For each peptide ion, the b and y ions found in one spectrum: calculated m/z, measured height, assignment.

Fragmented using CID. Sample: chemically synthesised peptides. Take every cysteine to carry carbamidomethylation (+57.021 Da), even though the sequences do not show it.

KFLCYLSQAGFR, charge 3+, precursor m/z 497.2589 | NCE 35
175.119 = 2.0 [y1]
225.627 = 2.0 [y4 2+]
276.171 = 2.0 [b2]
289.656 = 11.0 [y5 2+]
322.187 = 7.0 [y2]
333.172 = 27.0 [y6 2+]
356.678 = 8.0 [b5 2+]
379.209 = 100.0 [y3]
389.255 = 12.0 [b3]
413.220 = 31.0 [b6 2+]
450.246 = 69.0 [y4]
456.736 = 34.0 [b7 2+]
471.246 = 10.0 [y8 2+]
520.765 = 23.0 [b8 2+]
549.285 = 12.0 [b4]
551.261 = 10.0 [y9 2+]
556.284 = 73.0 [b9 2+]
578.305 = 31.0 [y5]
584.795 = 7.0 [b10 2+]
607.803 = 4.0 [y10 2+]
658.329 = 4.0 [b11 2+]
665.337 = 51.0 [y6]
681.337 = 6.0 [y11 2+]
712.349 = 31.0 [b5]
778.421 = 3.0 [y7]
825.433 = 23.0 [b6]
912.465 = 9.0 [b7]
1040.523 = 2.0 [b8]

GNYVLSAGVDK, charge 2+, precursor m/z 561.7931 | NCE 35
172.072 = 4.0 [b2]
262.140 = 9.0 [y2]
335.135 = 30.0 [b3]
361.208 = 5.0 [y3]
418.230 = 20.0 [y4]
434.203 = 34.0 [b4]
476.261 = 13.0 [y9 2+]
489.267 = 16.0 [y5]
547.287 = 25.0 [b5]
576.299 = 55.0 [y6]
634.320 = 8.0 [b6]
689.383 = 100.0 [y7]
705.357 = 6.0 [b7]
762.378 = 3.0 [b8]
788.451 = 45.0 [y8]
861.446 = 10.0 [b9]
951.515 = 17.0 [y9]
976.473 = 4.0 [b10]

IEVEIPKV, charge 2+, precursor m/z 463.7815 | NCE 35
228.663 = 2.0 [y4 2+]
243.134 = 57.0 [b2]
246.181 = 2.0 [y2]
342.202 = 10.0 [b3]
343.234 = 29.0 [y3]
405.242 = 4.0 [b7 2+]
456.318 = 9.0 [y4]
471.245 = 4.0 [b4]
584.329 = 12.0 [b5]
585.361 = 27.0 [y5]
681.382 = 2.0 [b6]
684.429 = 100.0 [y6]
809.477 = 1.0 [b7]
813.472 = 8.0 [y7]

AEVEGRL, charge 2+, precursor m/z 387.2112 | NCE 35
132.102 = 1.0 [y1]
201.087 = 58.0 [b2]
287.171 = 16.0 [y5 2+]
300.155 = 17.0 [b3]
321.664 = 3.0 [b6 2+]
345.224 = 16.0 [y3]
351.693 = 4.0 [y6 2+]
429.198 = 8.0 [b4]
474.267 = 36.0 [y4]
573.336 = 100.0 [y5]
642.321 = 4.0 [b6]

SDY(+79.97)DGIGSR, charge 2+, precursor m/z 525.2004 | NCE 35
175.119 = 11.0 [y1]
203.066 = 16.0 [b2]
216.632 = 4.0 [y4 2+]
245.143 = 3.0 [y5 2+]
262.151 = 9.0 [y2]
302.656 = 2.0 [y6 2+]
319.172 = 100.0 [y3]
424.171 = 10.0 [y7 2+]
432.257 = 17.0 [y4]
446.096 = 27.0 [b3]
481.684 = 12.0 [y8 2+]
489.278 = 36.0 [y5]
561.123 = 19.0 [b4]
604.305 = 37.0 [y6]
618.144 = 10.0 [b5]
731.228 = 29.0 [b6]
788.250 = 5.0 [b7]
847.335 = 65.0 [y7]
875.282 = 4.0 [b8]
962.362 = 2.0 [y8]

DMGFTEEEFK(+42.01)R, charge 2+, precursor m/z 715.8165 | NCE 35
247.075 = 8.0 [b2]
304.096 = 19.0 [b3]
345.224 = 11.0 [y2]
451.165 = 16.0 [b4]
490.738 = 4.0 [y7 2+]
492.293 = 27.0 [y3]
552.212 = 14.0 [b5]
564.272 = 8.0 [y8 2+]
592.783 = 31.0 [y9 2+]
621.336 = 26.0 [y4]
658.303 = 6.0 [y10 2+]
681.255 = 12.0 [b6]
750.378 = 37.0 [y5]
810.297 = 11.0 [b7]
879.421 = 41.0 [y6]
939.340 = 13.0 [b8]
980.468 = 100.0 [y7]
1086.408 = 9.0 [b9]
1127.537 = 10.0 [y8]
1184.558 = 24.0 [y9]
1256.514 = 23.0 [b10]

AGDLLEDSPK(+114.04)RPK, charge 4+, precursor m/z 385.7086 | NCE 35
129.066 = 3.0 [b2]
147.113 = 2.0 [y1]
200.637 = 2.0 [y3 2+]
244.093 = 7.0 [b3]
276.168 = 2.0 [y6 3+]
314.510 = 5.0 [y7 3+]
357.177 = 63.0 [b4]
370.232 = 11.0 [y5 2+]
395.219 = 2.0 [y9 3+]
400.267 = 2.0 [y3]
413.748 = 12.0 [y6 2+]
432.890 = 2.0 [b11 3+]
465.241 = 3.0 [b12 3+]
470.261 = 17.0 [b5]
471.262 = 69.0 [y7 2+]
490.263 = 3.0 [y12 3+]
535.783 = 100.0 [y8 2+]
592.325 = 5.0 [y9 2+]

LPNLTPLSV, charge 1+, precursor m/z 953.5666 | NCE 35
325.187 = 23.0 [b3]
415.255 = 42.0 [y4]
438.271 = 9.0 [b4]
516.303 = 18.0 [y5]
539.319 = 100.0 [b5]
629.387 = 2.0 [y6]
636.372 = 6.0 [b6]
743.430 = 3.0 [y7]
749.456 = 27.0 [b7]
836.488 = 24.0 [b8]
840.483 = 11.0 [y8]

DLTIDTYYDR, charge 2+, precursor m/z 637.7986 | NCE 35
229.118 = 17.7 [b2]
290.146 = 5.9 [y2]
330.166 = 29.4 [b3]
443.250 = 9.8 [b4]
453.209 = 25.5 [y3]
523.743 = 23.5 [y8 2+]
558.277 = 11.8 [b5]
580.285 = 2.0 [y9 2+]
616.273 = 17.7 [y4]
659.325 = 7.8 [b6]
717.320 = 21.6 [y5]
822.388 = 7.8 [b7]
832.347 = 100.0 [y6]
945.431 = 52.9 [y7]
985.451 = 3.9 [b8]
1046.479 = 60.8 [y8]
1100.478 = 3.9 [b9]

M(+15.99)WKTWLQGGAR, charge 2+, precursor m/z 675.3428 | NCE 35
244.632 = 5.8 [y5 2+]
303.178 = 3.8 [y3]
334.122 = 23.1 [b2]
360.199 = 13.5 [y4]
431.718 = 7.7 [b6 2+]
444.738 = 5.8 [y8 2+]
462.217 = 7.7 [b3]
488.258 = 21.2 [y5]
508.785 = 34.6 [y9 2+]
524.258 = 1.9 [b8 2+]
552.768 = 3.8 [b9 2+]
563.265 = 19.2 [b4]
588.287 = 11.5 [b10 2+]
601.342 = 44.2 [y6]
749.344 = 7.7 [b5]
787.421 = 36.5 [y7]
862.428 = 9.6 [b6]
888.469 = 100.0 [y8]
990.487 = 7.7 [b7]
1016.564 = 32.7 [y9]
1175.567 = 7.7 [b10]
1202.643 = 13.5 [y10]

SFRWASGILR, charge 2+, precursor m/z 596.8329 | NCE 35
175.119 = 10.0 [y1]
235.108 = 8.0 [b2]
288.203 = 5.0 [y2]
324.666 = 8.0 [b5 2+]
391.209 = 22.0 [b3]
396.693 = 1.0 [b7 2+]
401.287 = 3.0 [y3]
401.732 = 1.0 [y7 2+]
453.235 = 2.0 [b8 2+]
458.309 = 12.0 [y4]
479.783 = 9.0 [y8 2+]
509.777 = 2.0 [b9 2+]
545.341 = 32.0 [y5]
553.317 = 9.0 [y9 2+]
577.288 = 4.0 [b4]
616.378 = 45.0 [y6]
648.325 = 8.0 [b5]
735.357 = 5.0 [b6]
792.379 = 16.0 [b7]
802.457 = 100.0 [y7]
905.463 = 50.0 [b8]
1018.547 = 51.0 [b9]

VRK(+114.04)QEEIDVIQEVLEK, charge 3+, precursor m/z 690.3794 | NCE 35
256.177 = 2.0 [b2]
276.155 = 7.0 [y2]
313.690 = 5.0 [b4 2+]
373.208 = 10.0 [y6 2+]
378.212 = 3.0 [b5 2+]
389.239 = 17.0 [y3]
429.750 = 8.0 [y7 2+]
442.733 = 16.0 [b6 2+]
479.284 = 6.0 [y8 2+]
488.308 = 40.0 [y4]
498.315 = 2.0 [b3]
499.275 = 37.0 [b7 2+]
536.798 = 6.0 [y9 2+]
556.788 = 50.0 [b8 2+]
593.340 = 9.0 [y10 2+]
606.323 = 97.0 [b9 2+]
617.350 = 30.0 [y5]
626.373 = 11.0 [b4]
657.861 = 7.0 [y11 2+]
662.865 = 100.0 [b10 2+]
722.383 = 2.0 [y12 2+]
726.894 = 36.0 [b11 2+]
745.409 = 61.0 [y6]
755.416 = 9.0 [b5]
786.412 = 2.0 [y13 2+]
791.415 = 29.0 [b12 2+]
840.949 = 44.0 [b13 2+]
858.493 = 67.0 [y7]
884.458 = 15.0 [b6]
897.491 = 29.0 [b14 2+]
907.481 = 4.0 [y14 2+]
957.562 = 21.0 [y8]
962.013 = 43.0 [b15 2+]
997.543 = 9.0 [b7]
1072.589 = 33.0 [y9]
1112.569 = 3.0 [b8]
1185.672 = 5.0 [y10]
1211.638 = 3.0 [b9]
1324.722 = 2.0 [b10]